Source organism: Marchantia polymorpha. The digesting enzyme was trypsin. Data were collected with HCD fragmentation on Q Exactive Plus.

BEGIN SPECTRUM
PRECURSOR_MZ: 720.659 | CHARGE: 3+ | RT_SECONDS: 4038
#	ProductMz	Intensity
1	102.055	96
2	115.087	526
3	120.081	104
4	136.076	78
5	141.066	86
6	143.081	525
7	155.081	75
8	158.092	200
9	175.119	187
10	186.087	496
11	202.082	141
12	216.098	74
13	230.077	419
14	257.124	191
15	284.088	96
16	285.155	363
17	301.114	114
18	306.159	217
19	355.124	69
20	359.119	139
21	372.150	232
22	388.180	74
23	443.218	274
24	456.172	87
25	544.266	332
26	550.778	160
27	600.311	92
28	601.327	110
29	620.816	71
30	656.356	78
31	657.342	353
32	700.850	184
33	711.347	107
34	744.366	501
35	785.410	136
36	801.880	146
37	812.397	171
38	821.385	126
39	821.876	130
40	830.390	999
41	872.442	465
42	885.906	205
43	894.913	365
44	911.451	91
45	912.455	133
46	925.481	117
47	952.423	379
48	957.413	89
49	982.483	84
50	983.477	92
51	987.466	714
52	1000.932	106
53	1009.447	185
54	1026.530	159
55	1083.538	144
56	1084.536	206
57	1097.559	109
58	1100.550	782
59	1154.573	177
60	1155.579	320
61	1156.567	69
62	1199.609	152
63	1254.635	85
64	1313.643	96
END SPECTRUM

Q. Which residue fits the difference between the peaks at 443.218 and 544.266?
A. Observed difference: 101.048. Matching residue: threonine (T). Residue mass: 101.048.

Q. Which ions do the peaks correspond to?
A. y1 at 175.119, y2 at 306.159, y3 at 443.218, y4 at 544.266, y6 at 785.410, y7 at 872.442, y8 at 987.466, y9 at 1100.550, y9 2+ at 550.778, y10 at 1199.609, y10 2+ at 600.311, y12 2+ at 700.850, y13 2+ at 744.366, y14 2+ at 801.880, y15 2+ at 830.390, y16 2+ at 894.913, y17 2+ at 952.423, y18 2+ at 1009.447, b2 at 143.081, b3 at 257.124, b4 at 372.150, y1-NH3 at 158.092, y15-H2O 2+ at 821.385, y15-NH3 2+ at 821.876, y16-H2O 2+ at 885.906, y18-NH3 2+ at 1000.932, b4-NH3 at 355.124, a2 at 115.087, int AN at 186.087, int SN at 202.082, int SQ at 216.098, int ND at 230.077, int AND at 301.114, int NDE at 359.119, int SSNV at 388.180, E immonium at 102.055

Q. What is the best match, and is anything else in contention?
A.
1. AANDEGDSSNVLDSQLTHMR	0.99
Likely also present: AGAGSATLSMAYAAAK [z=2] - y8 at 812.397, y9 at 925.481, y10 at 1026.530, y11 at 1097.559